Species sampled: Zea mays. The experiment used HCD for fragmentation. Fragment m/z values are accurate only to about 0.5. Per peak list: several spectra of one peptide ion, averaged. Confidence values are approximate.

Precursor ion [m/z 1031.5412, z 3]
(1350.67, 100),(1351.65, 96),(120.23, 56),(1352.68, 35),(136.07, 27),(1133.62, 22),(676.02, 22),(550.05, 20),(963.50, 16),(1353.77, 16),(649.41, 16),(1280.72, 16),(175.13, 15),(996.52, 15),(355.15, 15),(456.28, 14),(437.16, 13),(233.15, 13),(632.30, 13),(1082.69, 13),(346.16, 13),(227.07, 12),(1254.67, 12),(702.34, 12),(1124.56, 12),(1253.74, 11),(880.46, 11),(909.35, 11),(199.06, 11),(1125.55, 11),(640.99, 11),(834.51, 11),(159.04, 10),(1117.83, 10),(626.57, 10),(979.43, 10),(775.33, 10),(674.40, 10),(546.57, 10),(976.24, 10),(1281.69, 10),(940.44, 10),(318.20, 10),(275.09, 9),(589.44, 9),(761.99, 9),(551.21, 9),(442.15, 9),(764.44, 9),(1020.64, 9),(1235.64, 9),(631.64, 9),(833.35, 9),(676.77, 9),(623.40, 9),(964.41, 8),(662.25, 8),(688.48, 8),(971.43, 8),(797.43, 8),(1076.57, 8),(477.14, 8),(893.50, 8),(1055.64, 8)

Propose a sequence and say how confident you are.
STIPHLGGAELGFLYSVPEQSFLVLFDR, 0.99

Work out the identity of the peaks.
1350.67 is y11 | 1351.65 is y11+i | 120.23 is F immonium | 136.07 is Y immonium | 1133.62 is b12 | 676.02 is y11^2 | 963.50 is b10 | 649.41 is y5 or b6 | 1280.72 is b13 | 175.13 is y1 | 996.52 is y8 | 437.16 is y3 | 1124.56 is y9 | 1253.74 is y10 | 640.99 is b13^2 | 834.51 is b9 | 976.24 is b19-18^2 | 1281.69 is b13+i | 1235.64 is y10-18 | 964.41 is b10+i | 688.48 is b14-18^2 or b7-18 | 1076.57 is b11